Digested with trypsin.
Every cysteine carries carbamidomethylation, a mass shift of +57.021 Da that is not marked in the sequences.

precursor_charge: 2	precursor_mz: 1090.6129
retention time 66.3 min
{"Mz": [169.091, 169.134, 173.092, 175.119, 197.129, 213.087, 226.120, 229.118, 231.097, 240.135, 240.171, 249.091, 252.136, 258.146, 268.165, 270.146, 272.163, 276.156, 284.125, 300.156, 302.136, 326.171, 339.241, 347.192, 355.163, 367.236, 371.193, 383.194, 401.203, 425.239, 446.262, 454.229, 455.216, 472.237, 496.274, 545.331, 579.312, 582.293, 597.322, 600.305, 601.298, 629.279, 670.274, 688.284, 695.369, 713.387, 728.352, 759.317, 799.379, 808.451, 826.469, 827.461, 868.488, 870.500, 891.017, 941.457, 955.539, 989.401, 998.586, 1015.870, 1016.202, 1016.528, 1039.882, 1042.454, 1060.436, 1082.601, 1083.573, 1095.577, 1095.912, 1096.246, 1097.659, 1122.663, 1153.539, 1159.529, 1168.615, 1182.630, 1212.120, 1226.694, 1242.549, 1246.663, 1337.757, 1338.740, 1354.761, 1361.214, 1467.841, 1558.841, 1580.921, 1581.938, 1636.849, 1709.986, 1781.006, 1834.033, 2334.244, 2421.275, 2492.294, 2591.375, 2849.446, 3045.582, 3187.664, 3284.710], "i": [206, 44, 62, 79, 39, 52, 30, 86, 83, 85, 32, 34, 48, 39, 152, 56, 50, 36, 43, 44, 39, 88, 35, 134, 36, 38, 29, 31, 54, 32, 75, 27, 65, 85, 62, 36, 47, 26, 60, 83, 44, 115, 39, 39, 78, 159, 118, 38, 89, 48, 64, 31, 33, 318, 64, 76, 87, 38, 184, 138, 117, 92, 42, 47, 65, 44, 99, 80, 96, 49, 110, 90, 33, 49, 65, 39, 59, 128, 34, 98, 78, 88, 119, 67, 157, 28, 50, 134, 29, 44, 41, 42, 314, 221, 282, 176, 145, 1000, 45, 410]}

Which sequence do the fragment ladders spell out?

The precursor at m/z 1090.6129, charge 2+, has a neutral mass of 2179.211 Da.

y series read C-terminus first; origin at water plus a proton (19.018):
y2 276.156: +257.138 = possibly E + K, or R + T (order not shown)
y3 347.192: +71.036 = A
y4 446.262: +99.070 = V
y5 545.331: +99.069 = V
y 870.500: +325.169 = unidentified residues
y 998.586: +128.086 = K
y 1097.659: +99.073 = V
y 1226.694: +129.035 = E
y 1354.761: +128.067 = Q
y 1467.841: +113.080 = L/I
y 1580.921: +113.080 = L/I
From the final y ion to the full peptide (MH+): 599.30 = unidentified residues

b series, read from the N-terminus, beginning at a proton (1.007):
b2 173.092: +172.085 = possibly A + T (order not shown)
b3 272.163: +99.071 = V
b4 401.203: +129.040 = E
b5 472.237: +71.034 = A
b6 600.305: +128.068 = Q
b7 713.387: +113.082 = L/I
b8 826.469: +113.082 = L/I
b10 1083.573: +257.104 = possibly A + W, or E + Q (order not shown)
b11 1182.630: +99.057 = V
b 1834.033: +651.403 = unidentified residues
From the last b ion up to MH+ less water: 328.17 = unidentified residues

Reading, N- to C-terminus: (172.085 Da)VEAQLLQEVK(325.169 Da)VVA(257.138 Da) (unresolved stretches are given as masses). I and L are not distinguished.

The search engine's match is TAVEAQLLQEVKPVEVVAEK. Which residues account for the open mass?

TA weighs 172.085, for the gap of 172.085.
PVE weighs 325.164, for the gap of 325.169.
EK weighs 257.138, for the gap of 257.138.
The peptide's calculated mass is 2179.210 Da.

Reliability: 0.99
Peaks accounted for: 276.16: y2; 347.19: y3; 446.26: y4; 545.33: y5; 870.50: y8; 998.59: y9; 1097.66: y10; 1226.69: y11; 1354.76: y12; 1467.84: y13; 1580.92: y14; 173.09: b2; 272.16: b3; 401.20: b4; 472.24: b5; 600.31: b6; 713.39: b7; 826.47: b8; 1083.57: b10; 1182.63: b11; 1834.03: b17; 258.15: y2-H2O; 1337.76: y12-NH3; 383.19: b4-H2O; 454.23: b5-H2O; 582.29: b6-H2O; 695.37: b7-H2O; 808.45: b8-H2O; 300.16: internal-AVE; 326.17: internal-PVE; 371.19: internal-LQE; 425.24: internal-PVEV